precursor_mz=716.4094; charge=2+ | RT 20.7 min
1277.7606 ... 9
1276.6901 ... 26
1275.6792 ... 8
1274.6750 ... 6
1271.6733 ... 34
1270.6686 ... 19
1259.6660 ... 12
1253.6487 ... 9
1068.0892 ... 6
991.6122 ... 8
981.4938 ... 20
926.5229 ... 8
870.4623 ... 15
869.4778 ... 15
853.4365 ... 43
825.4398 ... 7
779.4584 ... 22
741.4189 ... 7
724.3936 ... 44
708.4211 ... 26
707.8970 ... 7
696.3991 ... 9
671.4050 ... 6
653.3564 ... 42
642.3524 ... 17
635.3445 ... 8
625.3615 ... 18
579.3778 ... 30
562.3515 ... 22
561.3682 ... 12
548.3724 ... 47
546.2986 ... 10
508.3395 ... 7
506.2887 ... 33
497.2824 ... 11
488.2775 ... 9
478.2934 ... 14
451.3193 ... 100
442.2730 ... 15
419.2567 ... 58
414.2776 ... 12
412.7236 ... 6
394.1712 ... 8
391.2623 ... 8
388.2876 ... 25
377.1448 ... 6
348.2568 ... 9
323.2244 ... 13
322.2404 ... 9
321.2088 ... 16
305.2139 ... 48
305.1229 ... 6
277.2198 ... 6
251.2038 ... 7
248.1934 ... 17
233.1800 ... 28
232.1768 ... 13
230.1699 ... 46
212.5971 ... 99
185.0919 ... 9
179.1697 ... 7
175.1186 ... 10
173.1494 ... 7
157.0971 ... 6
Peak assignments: 451.32 is y1; 579.38 is y2; 708.42 is y3; 779.46 is y4; 926.52 is y5; 419.26 is b1; 506.29 is b2; 653.36 is b3; 724.39 is b4; 853.44 is b5; 981.49 is b6; 561.37 is y2-H2O; 562.35 is y2-NH3; 488.28 is b2-H2O; 635.34 is b3-H2O; 391.26 is a1; 478.29 is a2; 625.36 is a3; 696.40 is a4; 825.44 is a5; 707.90 is prec-NH3++; 305.21 is whole tag
Possible sequences:
#1 (+304.21)-NSFAEQK(+304.21)	high
Molecular formula: C51[13C]14H104N12[15N]4O19
Calculated monoisotopic mass: 1430.8015 Da
Precursor error: +1.9 ppm
Cleavages seen: 6 of 6
Observed mass: 1430.804 Da
Order not fixed by the main ion series: none

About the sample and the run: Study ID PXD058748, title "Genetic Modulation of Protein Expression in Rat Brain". The sample was prepared from Rattus norvegicus. Sample conditions: material: whole brain. Proteolytic enzyme: trypsin. The instrument was Orbitrap Fusion, and the fragmentation method was HCD.